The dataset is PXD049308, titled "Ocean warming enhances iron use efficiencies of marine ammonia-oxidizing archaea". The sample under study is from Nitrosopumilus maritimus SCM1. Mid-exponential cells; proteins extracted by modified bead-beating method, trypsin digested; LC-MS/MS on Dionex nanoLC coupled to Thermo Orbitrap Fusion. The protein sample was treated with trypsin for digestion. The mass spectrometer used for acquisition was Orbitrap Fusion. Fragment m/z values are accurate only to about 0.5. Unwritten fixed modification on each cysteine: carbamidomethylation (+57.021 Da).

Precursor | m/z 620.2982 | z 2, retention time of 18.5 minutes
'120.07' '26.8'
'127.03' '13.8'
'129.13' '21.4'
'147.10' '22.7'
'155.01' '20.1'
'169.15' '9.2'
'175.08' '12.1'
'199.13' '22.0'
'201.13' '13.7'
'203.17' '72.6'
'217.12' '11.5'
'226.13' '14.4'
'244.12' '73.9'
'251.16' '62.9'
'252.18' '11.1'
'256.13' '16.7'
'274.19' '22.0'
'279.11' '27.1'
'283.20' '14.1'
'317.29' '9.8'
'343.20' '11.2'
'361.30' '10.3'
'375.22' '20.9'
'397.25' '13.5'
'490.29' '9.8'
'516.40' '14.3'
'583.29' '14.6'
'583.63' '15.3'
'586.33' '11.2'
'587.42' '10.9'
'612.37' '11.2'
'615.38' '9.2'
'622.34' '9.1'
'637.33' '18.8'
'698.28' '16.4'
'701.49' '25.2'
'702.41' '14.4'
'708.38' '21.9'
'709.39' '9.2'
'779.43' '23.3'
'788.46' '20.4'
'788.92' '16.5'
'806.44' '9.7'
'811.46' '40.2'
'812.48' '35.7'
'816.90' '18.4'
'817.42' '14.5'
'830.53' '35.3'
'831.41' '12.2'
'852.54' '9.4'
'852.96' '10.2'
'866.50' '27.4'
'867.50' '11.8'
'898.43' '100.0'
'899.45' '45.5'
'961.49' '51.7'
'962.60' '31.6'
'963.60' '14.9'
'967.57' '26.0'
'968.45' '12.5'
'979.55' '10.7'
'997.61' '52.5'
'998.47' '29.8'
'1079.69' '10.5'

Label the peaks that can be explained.
147.10 [y1]; 317.29 [y3]; 516.40 [y6]; 701.49 [y8]; 830.53 [y9]; 961.49 [y10]; 279.11 [b2]; 129.13 [y1-H2O]; 251.16 [a2]; 702.41 [y8 13C]; 831.41 [y9 13C]; 962.60 [y10 13C]

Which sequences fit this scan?
1. FMMENAGAAAVK, probability 0.99

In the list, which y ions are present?
y1, y3, y6, y8, y9 and y10.

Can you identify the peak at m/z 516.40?
The peak at m/z 516.40 is assigned to y6, which represents the last 6 residues (GAAAVK), charge 1+.

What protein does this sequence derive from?
NAD(P)H-hydrate epimerase (nnrE, A9A432), residues 24 to 35.